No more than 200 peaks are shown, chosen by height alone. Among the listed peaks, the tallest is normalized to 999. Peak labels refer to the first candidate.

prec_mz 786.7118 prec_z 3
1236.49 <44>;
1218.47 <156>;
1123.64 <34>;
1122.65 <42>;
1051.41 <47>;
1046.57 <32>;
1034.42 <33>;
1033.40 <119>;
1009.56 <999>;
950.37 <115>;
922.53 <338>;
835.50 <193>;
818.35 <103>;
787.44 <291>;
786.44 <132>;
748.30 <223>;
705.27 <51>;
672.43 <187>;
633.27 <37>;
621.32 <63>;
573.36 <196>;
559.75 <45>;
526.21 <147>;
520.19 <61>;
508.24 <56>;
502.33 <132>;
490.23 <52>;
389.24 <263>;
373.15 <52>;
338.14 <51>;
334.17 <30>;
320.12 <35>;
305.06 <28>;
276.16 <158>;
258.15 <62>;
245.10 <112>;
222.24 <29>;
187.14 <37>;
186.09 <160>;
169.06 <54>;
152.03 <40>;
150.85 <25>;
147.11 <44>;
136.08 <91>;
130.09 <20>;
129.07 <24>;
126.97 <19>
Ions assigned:
y1 147.11
y2 276.16
y3 389.24
y4 502.33
y5 573.36
y6 672.43
y7 835.50
y8 922.53
y9 1009.56
y10 1122.65
b2 186.09
b6 705.27
b7 818.35
b11 1236.49
y1-NH3 130.09
y2-H2O 258.15
b2-NH3 169.06
b11-H2O 1218.47
internal PM(+15.99) 245.10
internal SSY-H2O 320.12
internal SSY 338.14
internal QPM(+15.99) 373.15
internal PM(+15.99)QM(+15.99) 520.19
internal PM(+15.99)QM(+15.99)L 633.27
internal PM(+15.99)QM(+15.99)LD 748.30
Imm-Y 136.08
Possible sequences:
* GQPM(+15.99)QM(+15.99)LDSDTISSYVAIIEK	almost certain
Chemical formula: C100H164N24O37S2
Error: +0.2 ppm
Cleavages seen: 13 of 20
Taxon: Trichoplusia ni
Stretches of unproven order: G1-Q2, P3-M6, D8-T11

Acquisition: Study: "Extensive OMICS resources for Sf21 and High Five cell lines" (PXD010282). The study covers Spodoptera frugiperda and Trichoplusia ni. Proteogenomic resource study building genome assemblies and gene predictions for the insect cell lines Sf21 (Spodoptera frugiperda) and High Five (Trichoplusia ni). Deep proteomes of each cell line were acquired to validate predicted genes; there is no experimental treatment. Recorded for this sample: strain: High Five; material: cells; extract: tryptic peptides, high pH reversed-phase prefractionated; method: MaxQuant Andromeda peak list, HCD FTMS. The peptides result from digestion with trypsin. Fragment m/z values are singly charged equivalents where a charge could be assigned, and as recorded otherwise.